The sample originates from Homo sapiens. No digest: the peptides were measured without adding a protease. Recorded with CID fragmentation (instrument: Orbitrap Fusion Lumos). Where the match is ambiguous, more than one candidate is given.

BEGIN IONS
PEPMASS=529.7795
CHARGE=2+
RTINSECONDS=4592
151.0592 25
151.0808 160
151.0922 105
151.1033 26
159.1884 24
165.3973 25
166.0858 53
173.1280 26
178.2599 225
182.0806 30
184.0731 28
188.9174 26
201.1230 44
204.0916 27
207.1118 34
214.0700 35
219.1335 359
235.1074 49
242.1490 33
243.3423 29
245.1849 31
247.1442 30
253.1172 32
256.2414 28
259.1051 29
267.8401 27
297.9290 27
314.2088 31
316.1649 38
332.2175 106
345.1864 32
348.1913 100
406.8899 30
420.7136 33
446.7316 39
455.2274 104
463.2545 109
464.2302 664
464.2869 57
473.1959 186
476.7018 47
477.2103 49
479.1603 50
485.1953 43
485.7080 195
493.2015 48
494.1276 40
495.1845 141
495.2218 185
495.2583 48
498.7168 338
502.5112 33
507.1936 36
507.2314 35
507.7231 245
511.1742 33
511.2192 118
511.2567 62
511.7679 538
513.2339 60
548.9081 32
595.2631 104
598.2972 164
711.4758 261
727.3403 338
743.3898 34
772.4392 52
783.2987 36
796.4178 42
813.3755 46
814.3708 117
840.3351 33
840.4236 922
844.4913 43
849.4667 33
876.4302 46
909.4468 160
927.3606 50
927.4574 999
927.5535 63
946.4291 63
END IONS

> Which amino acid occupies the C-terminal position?
Residue: leucine or isoleucine (L/I).

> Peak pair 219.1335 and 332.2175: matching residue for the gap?
The gap is 113.0840, which matches leucine or isoleucine (L/I), residue mass 113.0841.

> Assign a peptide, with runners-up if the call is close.
FPAGGPAELSL (0.98)

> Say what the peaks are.
y(2)-H2O = 201.12; y(2) = 219.13; y(3)-H2O = 314.21; b(3) = 316.16; y(3) = 332.22; b(7) = 598.30; b(8) = 727.34; y(8) = 743.39; y(9)-H2O = 796.42; b(9) = 840.42; b(10)-H2O = 909.45; b(10) = 927.46